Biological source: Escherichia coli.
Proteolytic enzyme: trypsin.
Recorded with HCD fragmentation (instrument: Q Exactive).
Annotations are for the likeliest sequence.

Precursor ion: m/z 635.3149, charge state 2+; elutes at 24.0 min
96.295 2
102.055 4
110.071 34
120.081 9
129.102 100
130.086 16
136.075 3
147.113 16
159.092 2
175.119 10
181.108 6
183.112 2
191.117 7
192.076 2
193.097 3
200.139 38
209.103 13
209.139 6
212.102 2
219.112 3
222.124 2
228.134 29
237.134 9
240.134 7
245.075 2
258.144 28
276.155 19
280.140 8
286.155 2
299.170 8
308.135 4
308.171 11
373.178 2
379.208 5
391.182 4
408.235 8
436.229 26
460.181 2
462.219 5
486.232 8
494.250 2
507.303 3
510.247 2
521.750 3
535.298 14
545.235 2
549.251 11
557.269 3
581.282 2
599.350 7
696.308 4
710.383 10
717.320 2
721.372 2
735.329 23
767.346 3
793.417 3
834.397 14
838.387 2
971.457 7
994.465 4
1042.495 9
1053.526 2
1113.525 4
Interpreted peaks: 102.055 = imm(E), 110.071 = imm(H), 129.102 = a1, 130.086 = y1-NH3, 147.113 = y1, 159.092 = imm(W), 181.108 = internal-AH-CO, 200.139 = a2, 209.103 = internal-AH, 209.139 = internal-HV-CO, 228.134 = b2, 237.134 = internal-HV, 245.075 = internal-DE, 258.144 = y2-H2O, 276.155 = y2, 280.140 = internal-AAH, 286.155 = internal-VW, 299.170 = b3, 308.171 = internal-AHV, 379.208 = internal-AAHV, 391.182 = y3, 408.235 = a4, 436.229 = b4, 460.181 = internal-WSAD, 462.219 = y4, 486.232 = y8++, 494.250 = internal-AHVW, 507.303 = a5, 510.247 = internal-HVWS, 521.750 = y9++, 535.298 = b5, 549.251 = y5, 557.269 = y10++, 717.320 = y6-H2O, 721.372 = b6, 735.329 = y6, 834.397 = y7, 971.457 = y8, 994.465 = b9, 1042.495 = y9, 1113.525 = y10
Peptide call: [+57.0215]-VAAHVWSADEK
Chance of being right: 90%
Alternative assignments: none found
Modified residues: carbamidomethylation on the N-terminus; Theoretical neutral mass: 1268.6150 Da; Precursor mass error: +0.2 ppm; Matched intensity: 85%; Backbone bonds with an ion: 10 of 10; Protein match: Aldose 1-epimerase (galM, P0A9C3); Location: 259-269; Protein's organism: Escherichia coli; Neutral mass: 1268.615 Da; Order taken from the database: none